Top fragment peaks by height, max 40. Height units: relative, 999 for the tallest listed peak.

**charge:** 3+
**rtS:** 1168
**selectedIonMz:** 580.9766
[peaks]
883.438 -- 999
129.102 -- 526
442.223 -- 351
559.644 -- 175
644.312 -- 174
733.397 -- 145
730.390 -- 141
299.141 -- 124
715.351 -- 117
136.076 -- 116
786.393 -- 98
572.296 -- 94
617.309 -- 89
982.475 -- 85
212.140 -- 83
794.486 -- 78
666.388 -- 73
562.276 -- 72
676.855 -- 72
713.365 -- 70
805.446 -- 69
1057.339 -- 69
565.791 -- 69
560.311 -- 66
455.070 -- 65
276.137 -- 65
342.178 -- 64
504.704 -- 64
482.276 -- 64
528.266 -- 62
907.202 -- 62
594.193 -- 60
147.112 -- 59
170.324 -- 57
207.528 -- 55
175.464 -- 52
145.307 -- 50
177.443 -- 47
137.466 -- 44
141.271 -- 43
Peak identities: 644.312 = y6 | 715.351 = y7 +A | 786.393 = y8 +A | 883.438 = y9 +P | 442.223 = y9++ | 676.855 = y13++ | 733.397 = y14++ +L | 276.137 = b2 +M[Oxidation]K | 617.309 = b5 +LNN | 730.390 = b6 +L | 212.140 = b2-CH4SO | 713.365 = b6-NH3 | 794.486 = b7-CH4SO | 559.644 = prec-CH4SO+++ | 342.178 = int. LNN
Peptide call: M[Oxidation]KLNNLKPAAGSTHSR, 0.99
Modifications: oxidation on M1
Chemical formula: C72H125N25O23S
Calculated monoisotopic mass: 1739.9101 Da
Error: -1.2 ppm
Explained intensity: 56%
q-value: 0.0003
From protein: Large ribosomal subunit protein uL15 (rplO, A0A2M8M884)
Taxon: Prevotella intermedia
Stretches of unproven order: M1-K2, G11-R16

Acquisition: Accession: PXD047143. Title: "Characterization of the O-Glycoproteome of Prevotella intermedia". Organism(s): Prevotella intermedia ATCC 25611 = DSM 20706. Cells lysed and fractionated; SDS-PAGE into 12 gel segments, in-gel trypsin digestion; Dionex UHPLC with Orbitrap Fusion Lumos, FAIMS, HCD/CID/ETD/EThcD. Sample conditions: strain: ATCC 25611. Enzyme used for proteolysis: trypsin. The instrument used was Orbitrap Fusion Lumos.